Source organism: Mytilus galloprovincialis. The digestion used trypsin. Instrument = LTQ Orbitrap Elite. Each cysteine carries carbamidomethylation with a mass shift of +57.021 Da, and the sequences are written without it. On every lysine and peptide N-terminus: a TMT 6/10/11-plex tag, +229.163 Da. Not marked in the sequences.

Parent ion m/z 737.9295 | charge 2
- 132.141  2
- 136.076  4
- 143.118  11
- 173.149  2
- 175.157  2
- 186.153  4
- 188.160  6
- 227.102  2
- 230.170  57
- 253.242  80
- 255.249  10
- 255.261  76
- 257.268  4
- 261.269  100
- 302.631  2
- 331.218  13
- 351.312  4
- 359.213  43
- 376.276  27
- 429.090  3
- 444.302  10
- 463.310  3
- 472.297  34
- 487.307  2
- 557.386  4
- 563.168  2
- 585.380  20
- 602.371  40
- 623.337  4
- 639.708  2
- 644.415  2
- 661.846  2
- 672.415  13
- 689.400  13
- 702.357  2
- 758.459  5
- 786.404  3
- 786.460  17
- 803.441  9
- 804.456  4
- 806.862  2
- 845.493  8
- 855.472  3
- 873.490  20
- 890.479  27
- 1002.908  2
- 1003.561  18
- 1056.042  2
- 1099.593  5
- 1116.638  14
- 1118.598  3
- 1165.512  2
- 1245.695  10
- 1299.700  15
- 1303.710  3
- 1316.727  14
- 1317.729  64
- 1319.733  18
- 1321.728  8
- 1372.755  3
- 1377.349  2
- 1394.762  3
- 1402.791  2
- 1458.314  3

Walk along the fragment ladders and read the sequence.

Precursor (2+) at m/z 737.9295: neutral mass 1473.844 Da.

y ions, from the C-terminus, starting at water plus a proton (19.018):
y1 376.276: +357.258 = K(+229.16)
y3 602.371: +226.095 = a gap that may be E + P (this step gives no order)
y4 689.400: +87.029 = S
y5 803.441: +114.041 = N
y6 890.479: +87.038 = S
y7 1003.561: +113.082 = L/I
y8 1116.638: +113.077 = L/I
Step from the last y ion to MH+: 358.21 = E with the terminal +229.16

Reading the b ions from the N-terminus, with a proton (1.007) as the start:
b1 359.213: +358.206 = E with the terminal +229.16
b2 472.297: +113.084 = L/I
b3 585.380: +113.083 = L/I
b4 672.415: +87.035 = S
b5 786.460: +114.045 = N
b6 873.490: +87.030 = S
b8 1099.593: +226.103 = a gap that may be E + P (this step gives no order)
Mass difference, last b ion to MH+ minus H2O: 357.25 = K(+229.16)

Putting the steps together: ELLSNS[gap 226.103]K. This is not a full sequence. Any L could be I.

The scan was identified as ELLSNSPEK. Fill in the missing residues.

226.103 = PE (calculated 226.095)
Calculated mass 1473.844 Da; observed 1473.844 Da.

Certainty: confident, 99%
What each peak is: 230.170 -> cleaved tag, 331.218 -> a1, 359.213 -> b1, 376.276 -> y1, 444.302 -> a2, 472.297 -> b2, 487.307 -> y2-H2O, 557.386 -> a3, 585.380 -> b3, 602.371 -> y3, 644.415 -> a4, 672.415 -> b4, 689.400 -> y4, 758.459 -> a5, 786.460 -> b5, 803.441 -> y5, 845.493 -> a6, 855.472 -> b6-H2O, 873.490 -> b6, 890.479 -> y6, 1003.561 -> y7, 1099.593 -> b8, 1116.638 -> y8